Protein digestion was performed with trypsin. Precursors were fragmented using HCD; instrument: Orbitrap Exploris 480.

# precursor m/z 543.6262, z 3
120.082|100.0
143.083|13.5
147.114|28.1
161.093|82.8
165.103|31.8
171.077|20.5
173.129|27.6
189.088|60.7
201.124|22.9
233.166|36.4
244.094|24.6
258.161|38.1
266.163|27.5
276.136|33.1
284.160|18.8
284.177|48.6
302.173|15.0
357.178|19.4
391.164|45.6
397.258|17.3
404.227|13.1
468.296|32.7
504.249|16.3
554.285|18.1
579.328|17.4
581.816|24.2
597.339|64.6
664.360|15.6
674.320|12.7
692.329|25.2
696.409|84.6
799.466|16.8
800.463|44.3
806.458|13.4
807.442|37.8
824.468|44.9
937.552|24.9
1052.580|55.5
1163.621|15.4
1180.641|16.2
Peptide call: TSLFQDLQVEALHK (confidence 0.99)
Modified residues: none | Monoisotopic mass: 1627.8570 Da | Backbone bonds with an ion: 11 of 13 | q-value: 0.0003 | Specificity: one end was not made by the enzyme
Fragment matches: 120.08 (immonium F); 147.11 (y1); 161.09 (a2); 171.08 (b2-H2O); 173.13 (SL-CO internal); 189.09 (b2); 201.12 (SL internal); 244.09 (QD internal); 266.16 (y2-H2O); 276.14 (FQ internal); 284.16 (b3-H2O); 302.17 (b3); 357.18 (QDL internal); 391.16 (FQD internal); 397.26 (y3); 404.23 (y7-NH3²⁺); 468.30 (y4); 504.25 (LFQD internal); 579.33 (y5-H2O); 581.82 (y10-H2O²⁺); 597.34 (y5); 664.36 (y11²⁺); 674.32 (b6-H2O); 692.33 (b6); 696.41 (y6); 806.46 (y7-H2O); 807.44 (y7-NH3); 824.47 (y7); 937.55 (y8); 1052.58 (y9); 1163.62 (y10-NH3); 1180.64 (y10)